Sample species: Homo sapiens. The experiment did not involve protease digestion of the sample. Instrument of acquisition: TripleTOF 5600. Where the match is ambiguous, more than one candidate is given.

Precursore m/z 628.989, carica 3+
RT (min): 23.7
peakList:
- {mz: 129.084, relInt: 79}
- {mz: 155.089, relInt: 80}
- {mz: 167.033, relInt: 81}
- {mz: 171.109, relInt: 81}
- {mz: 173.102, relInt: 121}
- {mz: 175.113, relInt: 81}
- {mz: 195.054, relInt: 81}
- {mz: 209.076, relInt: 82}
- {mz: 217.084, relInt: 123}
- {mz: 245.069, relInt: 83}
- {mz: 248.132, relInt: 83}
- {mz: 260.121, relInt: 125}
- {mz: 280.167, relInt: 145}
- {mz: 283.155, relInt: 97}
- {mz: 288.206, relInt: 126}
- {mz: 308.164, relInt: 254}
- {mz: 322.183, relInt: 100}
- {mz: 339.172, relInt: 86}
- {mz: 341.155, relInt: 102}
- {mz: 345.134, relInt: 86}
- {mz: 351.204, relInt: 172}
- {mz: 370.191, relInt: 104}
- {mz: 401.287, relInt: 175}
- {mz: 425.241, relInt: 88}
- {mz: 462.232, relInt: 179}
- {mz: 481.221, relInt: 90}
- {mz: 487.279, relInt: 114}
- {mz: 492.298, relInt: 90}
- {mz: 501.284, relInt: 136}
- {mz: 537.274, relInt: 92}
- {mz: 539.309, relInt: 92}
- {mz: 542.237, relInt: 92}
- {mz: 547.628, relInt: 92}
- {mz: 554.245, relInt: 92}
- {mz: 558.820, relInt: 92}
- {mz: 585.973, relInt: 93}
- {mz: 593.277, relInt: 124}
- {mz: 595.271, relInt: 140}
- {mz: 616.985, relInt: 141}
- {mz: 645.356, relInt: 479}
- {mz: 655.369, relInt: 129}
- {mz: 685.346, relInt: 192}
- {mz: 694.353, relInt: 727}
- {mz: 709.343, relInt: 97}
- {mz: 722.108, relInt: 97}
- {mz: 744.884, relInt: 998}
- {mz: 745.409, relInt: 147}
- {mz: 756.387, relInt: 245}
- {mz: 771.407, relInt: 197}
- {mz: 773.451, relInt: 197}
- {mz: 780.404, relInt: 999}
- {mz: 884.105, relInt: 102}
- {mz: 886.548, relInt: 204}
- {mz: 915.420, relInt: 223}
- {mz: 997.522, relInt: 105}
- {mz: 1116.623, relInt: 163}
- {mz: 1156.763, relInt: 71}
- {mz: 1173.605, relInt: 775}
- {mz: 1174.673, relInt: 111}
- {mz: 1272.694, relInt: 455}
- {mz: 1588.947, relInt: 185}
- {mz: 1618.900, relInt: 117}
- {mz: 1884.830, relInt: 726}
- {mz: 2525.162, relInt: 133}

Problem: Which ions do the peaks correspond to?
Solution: y1 175.113, TD internal 217.084, y2 288.206, b3-H2O 308.164, y3 401.287, y8-H2O^2 492.298, y8^2 501.284, y9^2 558.820, y16^3 585.973, b6-H2O 595.271, y5 645.356, y12-H2O^2 685.346, y12^2 694.353, y13^2 744.884, y14-H2O^2 771.407, y6 773.451, y14^2 780.404, y7 886.548, y9 1116.623, y10 1173.605, y11 1272.694

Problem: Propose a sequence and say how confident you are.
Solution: EPVATDVGDDLKDEIIR (confident, 99%)